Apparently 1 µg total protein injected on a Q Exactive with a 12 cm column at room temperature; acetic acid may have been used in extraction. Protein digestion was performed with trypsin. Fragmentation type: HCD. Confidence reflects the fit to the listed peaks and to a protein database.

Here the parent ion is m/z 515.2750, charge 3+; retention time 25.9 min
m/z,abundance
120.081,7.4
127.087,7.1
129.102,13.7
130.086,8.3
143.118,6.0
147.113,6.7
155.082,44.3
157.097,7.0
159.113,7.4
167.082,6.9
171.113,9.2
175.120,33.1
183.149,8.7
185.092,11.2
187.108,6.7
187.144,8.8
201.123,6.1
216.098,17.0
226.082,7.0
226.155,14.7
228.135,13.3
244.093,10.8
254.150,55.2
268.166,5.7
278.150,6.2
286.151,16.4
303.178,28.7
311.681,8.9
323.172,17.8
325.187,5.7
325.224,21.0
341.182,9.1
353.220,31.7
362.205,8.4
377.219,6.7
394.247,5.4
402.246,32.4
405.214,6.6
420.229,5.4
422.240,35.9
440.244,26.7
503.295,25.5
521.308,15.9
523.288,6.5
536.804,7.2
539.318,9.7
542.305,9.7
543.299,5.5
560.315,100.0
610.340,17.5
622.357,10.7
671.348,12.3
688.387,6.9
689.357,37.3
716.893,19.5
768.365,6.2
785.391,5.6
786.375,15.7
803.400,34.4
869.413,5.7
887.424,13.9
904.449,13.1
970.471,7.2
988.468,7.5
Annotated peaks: 127.087 is a2; 129.102 is int(GV-CO); 155.082 is b2; 157.097 is int(GV); 159.113 is int(VS-CO); 175.120 is y1; 187.108 is int(VS); 201.123 is int(VT); 216.098 is int(TN); 226.082 is int(NE-H2O); 226.155 is a3; 228.135 is int(VQ); 244.093 is int(NE); 254.150 is b3; 286.151 is y2-NH3; 303.178 is y2; 325.224 is a4; 353.220 is b4; 402.246 is y3; 422.240 is b5-H2O; 503.295 is y4; 521.308 is b6-H2O; 539.318 is b6; 542.305 is y5-H2O; 560.315 is y5; 622.357 is b7-H2O; 671.348 is y6-H2O; 689.357 is y6; 785.391 is y7-H2O; 786.375 is y7-NH3; 803.400 is y7; 887.424 is y8-NH3; 904.449 is y8; 988.468 is y9-NH3
Interpretation: PGVVSVTTNEGTVQR, 0.99
Mods: none; Intensity explained: 73%; Backbone bonds with an ion: 12 of 14; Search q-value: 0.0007